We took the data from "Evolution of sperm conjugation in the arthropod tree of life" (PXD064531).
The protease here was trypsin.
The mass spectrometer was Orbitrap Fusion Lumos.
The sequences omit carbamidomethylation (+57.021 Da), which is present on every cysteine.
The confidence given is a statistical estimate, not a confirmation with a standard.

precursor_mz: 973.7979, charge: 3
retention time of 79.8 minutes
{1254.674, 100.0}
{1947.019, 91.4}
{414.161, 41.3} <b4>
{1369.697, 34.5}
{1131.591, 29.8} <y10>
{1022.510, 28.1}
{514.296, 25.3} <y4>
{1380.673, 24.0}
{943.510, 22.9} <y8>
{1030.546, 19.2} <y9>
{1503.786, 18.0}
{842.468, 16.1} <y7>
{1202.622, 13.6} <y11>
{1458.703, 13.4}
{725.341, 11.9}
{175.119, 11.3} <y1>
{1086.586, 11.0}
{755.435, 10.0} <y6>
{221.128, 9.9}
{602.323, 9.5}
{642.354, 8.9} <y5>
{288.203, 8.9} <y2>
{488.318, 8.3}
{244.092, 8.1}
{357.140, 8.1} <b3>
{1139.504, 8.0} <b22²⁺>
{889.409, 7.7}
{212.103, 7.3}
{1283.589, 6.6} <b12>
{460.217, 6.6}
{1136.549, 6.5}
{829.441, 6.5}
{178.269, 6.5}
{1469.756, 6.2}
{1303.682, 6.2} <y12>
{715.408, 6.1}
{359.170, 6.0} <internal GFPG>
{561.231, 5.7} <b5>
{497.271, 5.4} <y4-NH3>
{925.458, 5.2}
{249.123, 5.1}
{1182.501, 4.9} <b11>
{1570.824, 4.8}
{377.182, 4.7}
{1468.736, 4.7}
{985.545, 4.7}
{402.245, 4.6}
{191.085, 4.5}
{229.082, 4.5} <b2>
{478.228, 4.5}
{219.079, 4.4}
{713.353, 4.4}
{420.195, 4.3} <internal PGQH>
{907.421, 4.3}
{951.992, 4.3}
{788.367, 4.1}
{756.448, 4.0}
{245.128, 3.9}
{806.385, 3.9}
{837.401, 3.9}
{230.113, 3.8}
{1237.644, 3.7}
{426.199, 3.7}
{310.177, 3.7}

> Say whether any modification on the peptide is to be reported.
Yes, list acetylation on the N-terminus.

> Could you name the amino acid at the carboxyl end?
R, arginine.

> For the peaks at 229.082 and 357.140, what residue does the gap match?
The residue matching the gap of 128.058 is glutamine (Q), residue mass 128.059.

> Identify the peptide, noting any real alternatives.
(+42.01)-ADQGFPGQHTTTTTMTATSTSIQPELR
Est. probability: 0.99
Close rivals: nothing close
Probable co-eluting peptide: TFQTVDPATGNVIAEVQR (2+, m/z 973.50): b2 249.123, b3 377.182, y3 402.245, b4 478.228, y5 602.323, y6 715.408, y10 1086.586, y12 1254.674, y13 1369.697